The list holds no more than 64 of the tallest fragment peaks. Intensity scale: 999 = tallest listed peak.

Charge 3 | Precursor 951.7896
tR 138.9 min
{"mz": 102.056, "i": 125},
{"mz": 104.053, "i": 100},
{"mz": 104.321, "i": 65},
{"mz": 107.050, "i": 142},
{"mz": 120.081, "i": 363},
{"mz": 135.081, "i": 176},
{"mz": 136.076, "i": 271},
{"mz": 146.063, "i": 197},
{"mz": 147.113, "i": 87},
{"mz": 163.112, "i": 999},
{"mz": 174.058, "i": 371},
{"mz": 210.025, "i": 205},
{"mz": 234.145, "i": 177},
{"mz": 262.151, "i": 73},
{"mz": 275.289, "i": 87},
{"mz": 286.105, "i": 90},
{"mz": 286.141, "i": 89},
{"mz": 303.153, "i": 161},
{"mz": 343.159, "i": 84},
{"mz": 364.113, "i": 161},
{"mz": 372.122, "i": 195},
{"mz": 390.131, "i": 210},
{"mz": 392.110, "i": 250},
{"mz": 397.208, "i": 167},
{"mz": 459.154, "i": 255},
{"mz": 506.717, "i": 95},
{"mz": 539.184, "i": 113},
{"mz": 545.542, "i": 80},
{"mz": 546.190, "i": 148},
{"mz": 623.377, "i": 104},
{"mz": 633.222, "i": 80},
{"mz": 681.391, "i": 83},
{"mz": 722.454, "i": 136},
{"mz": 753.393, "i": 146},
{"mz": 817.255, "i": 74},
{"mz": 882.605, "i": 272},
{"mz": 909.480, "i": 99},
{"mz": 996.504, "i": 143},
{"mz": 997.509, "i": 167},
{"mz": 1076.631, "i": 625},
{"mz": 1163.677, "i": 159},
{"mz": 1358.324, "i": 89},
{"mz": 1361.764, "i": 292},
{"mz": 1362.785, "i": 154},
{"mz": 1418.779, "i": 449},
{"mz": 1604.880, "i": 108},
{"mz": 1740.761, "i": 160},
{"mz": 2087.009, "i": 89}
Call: [Acetyl]-MESSSSSNSYFSVGPTSPSAVVLLYSK
Match confidence: very likely
Modified residues: acetylation on the N-terminus
Elemental formula: C125H193N29O45S
Calculated monoisotopic mass: 2852.3426 Da
Mass error: +1.5 ppm
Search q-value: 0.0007
Protein: Dihydroxyacetone phosphate acyltransferase (GNPAT, O15228)
Residues: 1-27
Protein's organism: Homo sapiens
Precursor neutral mass: 2852.347 Da
Assignments:
{"mz": 102.056, "i": 125} immonium E,
{"mz": 104.053, "i": 100} immonium M,
{"mz": 104.321, "i": 65} unassigned,
{"mz": 107.050, "i": 142} unassigned,
{"mz": 120.081, "i": 363} immonium F,
{"mz": 135.081, "i": 176} unassigned,
{"mz": 136.076, "i": 271} immonium Y,
{"mz": 146.063, "i": 197} a1,
{"mz": 147.113, "i": 87} y1,
{"mz": 163.112, "i": 999} unassigned,
{"mz": 174.058, "i": 371} b1,
{"mz": 210.025, "i": 205} unassigned,
{"mz": 234.145, "i": 177} y2,
{"mz": 262.151, "i": 73} unassigned,
{"mz": 275.289, "i": 87} unassigned,
{"mz": 286.105, "i": 90} unassigned,
{"mz": 286.141, "i": 89} internal PTS,
{"mz": 303.153, "i": 161} unassigned,
{"mz": 343.159, "i": 84} internal GPTS,
{"mz": 364.113, "i": 161} unassigned,
{"mz": 372.122, "i": 195} b3-H2O,
{"mz": 390.131, "i": 210} b3,
{"mz": 392.110, "i": 250} unassigned,
{"mz": 397.208, "i": 167} y3,
{"mz": 459.154, "i": 255} b4-H2O,
{"mz": 506.717, "i": 95} unassigned,
{"mz": 539.184, "i": 113} unassigned,
{"mz": 545.542, "i": 80} unassigned,
{"mz": 546.190, "i": 148} b5-H2O,
{"mz": 623.377, "i": 104} y5,
{"mz": 633.222, "i": 80} b6-H2O,
{"mz": 681.391, "i": 83} y13++,
{"mz": 722.454, "i": 136} y6,
{"mz": 753.393, "i": 146} unassigned,
{"mz": 817.255, "i": 74} unassigned,
{"mz": 882.605, "i": 272} unassigned,
{"mz": 909.480, "i": 99} unassigned,
{"mz": 996.504, "i": 143} unassigned,
{"mz": 997.509, "i": 167} unassigned,
{"mz": 1076.631, "i": 625} y10,
{"mz": 1163.677, "i": 159} y11,
{"mz": 1358.324, "i": 89} unassigned,
{"mz": 1361.764, "i": 292} y13,
{"mz": 1362.785, "i": 154} unassigned,
{"mz": 1418.779, "i": 449} y14,
{"mz": 1604.880, "i": 108} y16,
{"mz": 1740.761, "i": 160} unassigned,
{"mz": 2087.009, "i": 89} unassigned

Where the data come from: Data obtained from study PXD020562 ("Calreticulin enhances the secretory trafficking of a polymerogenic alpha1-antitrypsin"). Organism(s): Homo sapiens. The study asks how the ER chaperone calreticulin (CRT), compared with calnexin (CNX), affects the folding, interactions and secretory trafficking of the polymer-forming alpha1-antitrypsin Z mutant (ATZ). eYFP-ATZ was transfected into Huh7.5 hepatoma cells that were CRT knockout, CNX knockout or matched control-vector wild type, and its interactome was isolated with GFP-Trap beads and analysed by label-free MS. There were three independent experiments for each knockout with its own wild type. Sample conditions: strain: Huh7.5; material: hepatoma cells; treatment: transfected with eYFP-ATZ; extract: GFP-Trap pull-down of eYFP-ATZ. Protease for the digest: trypsin. These are HCD spectra.